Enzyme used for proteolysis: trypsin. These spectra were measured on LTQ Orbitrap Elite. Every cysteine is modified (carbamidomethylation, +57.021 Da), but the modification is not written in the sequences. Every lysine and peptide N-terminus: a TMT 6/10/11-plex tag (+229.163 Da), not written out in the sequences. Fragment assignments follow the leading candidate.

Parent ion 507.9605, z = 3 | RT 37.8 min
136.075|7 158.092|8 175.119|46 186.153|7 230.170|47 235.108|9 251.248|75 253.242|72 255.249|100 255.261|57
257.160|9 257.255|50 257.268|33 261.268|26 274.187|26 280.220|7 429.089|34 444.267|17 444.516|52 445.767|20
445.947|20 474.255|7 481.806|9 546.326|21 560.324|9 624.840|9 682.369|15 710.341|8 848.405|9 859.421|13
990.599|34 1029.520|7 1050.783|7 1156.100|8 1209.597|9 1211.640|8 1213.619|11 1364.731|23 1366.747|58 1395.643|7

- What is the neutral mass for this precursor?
  The neutral mass is 1520.860 Da, from (m/z − 1.00728) × 3.

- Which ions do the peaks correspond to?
  175.119 -> y1, 274.187 -> y2, 848.405 -> y7, 990.599 -> b5, 560.324 -> b6++, 624.840 -> b7++, 158.092 -> y1-NH3, 257.160 -> y2-NH3, 230.170 -> intact tag

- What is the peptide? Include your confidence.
  KSSTQEEVR [99%]

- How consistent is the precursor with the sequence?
  m/z (calc) = 507.9594; error = +2.1 ppm.

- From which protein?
  Cofilin 2 (muscle) (A0A3Q2CLJ7), residues 22 to 30.

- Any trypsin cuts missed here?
  Yes: after K1 (1 in all).